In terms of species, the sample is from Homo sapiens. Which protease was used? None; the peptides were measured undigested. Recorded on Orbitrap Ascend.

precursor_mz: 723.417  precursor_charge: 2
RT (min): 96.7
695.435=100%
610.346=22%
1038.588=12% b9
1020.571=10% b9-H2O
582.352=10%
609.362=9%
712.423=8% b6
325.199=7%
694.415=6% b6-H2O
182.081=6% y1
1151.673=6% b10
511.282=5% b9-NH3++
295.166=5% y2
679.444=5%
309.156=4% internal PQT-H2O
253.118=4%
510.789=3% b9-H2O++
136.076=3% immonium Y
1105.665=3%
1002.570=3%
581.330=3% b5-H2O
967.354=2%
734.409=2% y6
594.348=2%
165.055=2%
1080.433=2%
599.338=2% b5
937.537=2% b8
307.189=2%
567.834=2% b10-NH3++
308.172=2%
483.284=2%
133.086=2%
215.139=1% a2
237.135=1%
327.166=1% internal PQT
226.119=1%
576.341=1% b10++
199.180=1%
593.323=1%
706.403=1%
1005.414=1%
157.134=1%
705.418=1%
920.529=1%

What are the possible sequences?
ELEKVLPQTILY, firm

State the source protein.
E3 ubiquitin-protein ligase RNF216 (RNF216, Q9NWF9), residues 572 to 583.

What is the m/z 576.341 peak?
Identity of m/z 576.341: b10++ - the first 10 residues (ELEKVLPQTI), charge 2+.

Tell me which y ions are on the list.
y1, y2 and y6.

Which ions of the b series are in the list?
b5, b6, b8, b9 and b10.